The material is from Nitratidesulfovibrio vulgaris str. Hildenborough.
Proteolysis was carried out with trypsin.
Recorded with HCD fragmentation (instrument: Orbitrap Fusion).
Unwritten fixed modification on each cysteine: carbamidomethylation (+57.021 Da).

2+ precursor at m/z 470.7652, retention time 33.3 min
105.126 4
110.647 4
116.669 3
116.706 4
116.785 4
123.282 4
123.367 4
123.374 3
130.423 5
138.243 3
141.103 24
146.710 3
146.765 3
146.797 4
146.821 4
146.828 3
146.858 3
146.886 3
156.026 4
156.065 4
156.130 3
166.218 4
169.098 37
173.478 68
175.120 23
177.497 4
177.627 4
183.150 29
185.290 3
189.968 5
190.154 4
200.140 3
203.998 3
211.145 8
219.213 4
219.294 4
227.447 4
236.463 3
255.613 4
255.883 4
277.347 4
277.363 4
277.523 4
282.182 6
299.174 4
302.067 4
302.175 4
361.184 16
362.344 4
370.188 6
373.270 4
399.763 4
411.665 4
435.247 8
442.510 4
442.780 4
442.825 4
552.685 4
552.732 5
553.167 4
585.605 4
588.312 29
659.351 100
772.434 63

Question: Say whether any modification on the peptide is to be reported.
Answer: Nope.

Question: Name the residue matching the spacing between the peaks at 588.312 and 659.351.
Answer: Taking the difference yields 71.039, in agreement with alanine (A), residue mass 71.037.

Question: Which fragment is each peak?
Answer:
175.120,y1
361.184,y3
588.312,y5
659.351,y6
772.434,y7
435.247,y8^2+
169.098,b2
282.182,b3
141.103,a2
183.150,int. PI-28
211.145,int. PI
299.174,int. IAN

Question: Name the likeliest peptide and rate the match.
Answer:
  APIANIADR - firm, 99%

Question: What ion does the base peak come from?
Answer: The ion y6 accounts for m/z 659.351: the last 6 residues (ANIADR), charge 1+.

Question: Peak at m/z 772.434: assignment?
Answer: Ion: y7. m/z: 772.434. Corresponds to the last 7 residues (IANIADR), charge 1+.

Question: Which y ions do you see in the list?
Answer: y1, y3, y5, y6, y7 and y8.